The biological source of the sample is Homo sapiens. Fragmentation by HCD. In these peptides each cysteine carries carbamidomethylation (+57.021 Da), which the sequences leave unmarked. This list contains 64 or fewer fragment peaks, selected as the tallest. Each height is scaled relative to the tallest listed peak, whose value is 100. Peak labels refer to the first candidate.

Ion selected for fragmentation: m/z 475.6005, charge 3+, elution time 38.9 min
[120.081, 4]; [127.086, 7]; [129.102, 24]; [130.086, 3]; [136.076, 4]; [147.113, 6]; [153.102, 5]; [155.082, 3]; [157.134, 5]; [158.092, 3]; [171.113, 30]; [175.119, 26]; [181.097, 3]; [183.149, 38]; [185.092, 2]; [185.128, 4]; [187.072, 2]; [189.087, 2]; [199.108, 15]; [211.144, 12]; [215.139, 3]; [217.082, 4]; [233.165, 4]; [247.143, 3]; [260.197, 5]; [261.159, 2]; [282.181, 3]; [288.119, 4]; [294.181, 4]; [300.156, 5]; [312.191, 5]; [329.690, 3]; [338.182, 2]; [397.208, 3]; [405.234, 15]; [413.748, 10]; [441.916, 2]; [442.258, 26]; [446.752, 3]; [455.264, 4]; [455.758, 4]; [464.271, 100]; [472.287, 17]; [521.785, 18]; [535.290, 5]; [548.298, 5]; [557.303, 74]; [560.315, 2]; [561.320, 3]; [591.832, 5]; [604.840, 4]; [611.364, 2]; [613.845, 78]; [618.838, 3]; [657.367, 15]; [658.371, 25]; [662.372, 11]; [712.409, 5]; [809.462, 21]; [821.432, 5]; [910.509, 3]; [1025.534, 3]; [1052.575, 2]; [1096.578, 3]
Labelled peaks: 175.119 (y1 +R), 472.287 (y4 +PVT), 413.748 (y7++ +PTR), 464.271 (y8++ +T), 521.785 (y9++ +D), 557.303 (y10++ +A), 613.845 (y11++ +L), 662.372 (y12++ +P), 441.916 (y12+++), 199.108 (b2 +TP), 312.191 (b3 +L), 158.092 (y1-NH3), 455.264 (y4-NH3), 611.364 (y5-NH3), 712.409 (y6-NH3), 809.462 (y7-NH3), 405.234 (y7-NH3++), 910.509 (y8-NH3), 455.758 (y8-NH3++), 1025.534 (y9-NH3), 1096.578 (y10-NH3), 548.298 (y10-H2O++), 604.840 (y11-H2O++), 181.097 (b2-H2O), 294.181 (b3-H2O), 171.113 (a2), 157.134 (internal LA-CO), 183.149 (internal PL-CO), 185.128 (internal LA), 187.072 (internal AD), 189.087 (internal DT-CO), 211.144 (internal PL), 217.082 (internal DT), 282.181 (internal PLA), 288.119 (internal ADT), 300.156 (internal LAD), 397.208 (internal PLAD)
ID: TPLADTPTRPVTR
Posterior probability: 99%
PTMs: none; Error: +0.9 ppm; Bond coverage: 8 of 12; Source protein: Dihydropyrimidinase-related protein 5 (DPYSL5, Q9BPU6)